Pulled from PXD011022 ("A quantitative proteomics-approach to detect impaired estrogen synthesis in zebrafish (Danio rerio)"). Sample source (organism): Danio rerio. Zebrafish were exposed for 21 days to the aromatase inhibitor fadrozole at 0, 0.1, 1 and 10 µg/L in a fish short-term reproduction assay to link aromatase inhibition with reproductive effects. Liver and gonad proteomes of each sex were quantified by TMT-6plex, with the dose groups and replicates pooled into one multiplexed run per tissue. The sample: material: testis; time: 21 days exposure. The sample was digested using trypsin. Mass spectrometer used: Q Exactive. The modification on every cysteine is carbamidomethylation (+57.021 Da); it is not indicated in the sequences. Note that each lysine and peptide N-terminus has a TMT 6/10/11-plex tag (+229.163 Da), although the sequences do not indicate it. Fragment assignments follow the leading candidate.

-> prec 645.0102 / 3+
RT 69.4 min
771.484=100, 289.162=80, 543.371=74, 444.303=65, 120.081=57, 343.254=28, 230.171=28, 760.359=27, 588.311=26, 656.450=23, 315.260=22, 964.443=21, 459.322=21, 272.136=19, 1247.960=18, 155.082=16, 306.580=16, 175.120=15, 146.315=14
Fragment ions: 175.120 is y1 +R; 289.162 is y2 +N; 588.311 is y5 +ALD; 760.359 is y7 +GD; 964.443 is y9 +GF; 343.254 is b1 +L; 444.303 is b2 +T; 543.371 is b3 +V; 656.450 is b4 +I; 771.484 is b5 +D; 272.136 is y2-NH3; 315.260 is a1; 155.082 is internal-PG; 120.081 is Imm-F; 230.171 is whole tag
Assignment: LTVIDTPGFGDALDNR 99%
Modified residues: only the fixed ones
Chemical formula: C82[13C]4H138N21[15N]O28
Precursor error: -3.5 ppm
Explained intensity: 90%
Cleavages seen: 10 of 15
Protein match: Uncharacterized protein LOC558037 (zgc:162239, A3KNM3)
Location: 164-179
Organism: Danio rerio
Measured neutral mass: 1932.009 Da
Order not shown by the fragments: T6-P7, G8-F9, G10-D11, A12-D14